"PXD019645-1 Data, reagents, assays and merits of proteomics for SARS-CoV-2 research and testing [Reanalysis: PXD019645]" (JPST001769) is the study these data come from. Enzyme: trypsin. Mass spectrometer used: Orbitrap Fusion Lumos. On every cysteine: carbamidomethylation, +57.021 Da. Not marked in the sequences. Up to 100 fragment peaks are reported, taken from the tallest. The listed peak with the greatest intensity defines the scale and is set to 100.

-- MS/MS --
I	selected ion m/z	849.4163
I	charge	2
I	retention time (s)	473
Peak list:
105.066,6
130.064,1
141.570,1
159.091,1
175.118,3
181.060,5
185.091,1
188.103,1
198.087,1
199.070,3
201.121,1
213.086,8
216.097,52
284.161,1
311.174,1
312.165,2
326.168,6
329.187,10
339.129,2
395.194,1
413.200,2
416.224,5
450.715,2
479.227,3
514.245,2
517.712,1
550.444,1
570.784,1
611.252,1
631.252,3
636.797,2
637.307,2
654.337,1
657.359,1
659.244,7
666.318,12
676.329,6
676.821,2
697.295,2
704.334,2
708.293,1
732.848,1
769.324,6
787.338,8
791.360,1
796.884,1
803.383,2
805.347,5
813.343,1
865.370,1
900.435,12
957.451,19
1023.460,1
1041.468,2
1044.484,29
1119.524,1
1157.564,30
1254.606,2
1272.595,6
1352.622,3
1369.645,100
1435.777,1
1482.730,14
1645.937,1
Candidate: SQLPDLSGPHSYSPGR
Confidence: 99%
Elemental formula: C73H112N22O25
Precursor error: +0.7 ppm
Explained intensity: 83%
Bonds covered: 13 of 15
Peak labels: y1+ (175.118), y4+ (416.224), y6+ (666.318), y7+ (803.383), y8+ (900.435), y8++ (450.715), y9+ (957.451), y9++ (479.227), y10+ (1044.484), y11+ (1157.564), y12+ (1272.595), y12++ (636.797), y14+ (1482.730), b2+ (216.097), b3+ (329.187), b6+ (654.337), b11+ (1119.524), b13+ (1369.645), y3-NH3+ (312.165), y11-NH3++ (570.784), y12-H2O+ (1254.606), y15-H2O++ (796.884), b2-H2O+ (198.087), b2-NH3+ (199.070), b3-H2O+ (311.174), b6-NH3+ (637.307), b13-NH3+ (1352.622), b13-H2O++ (676.329), b13-NH3++ (676.821), a2+ (188.103), int SP (185.091), int LS (201.121), int PD (213.086), int LPD (326.168), int PDLS (413.200)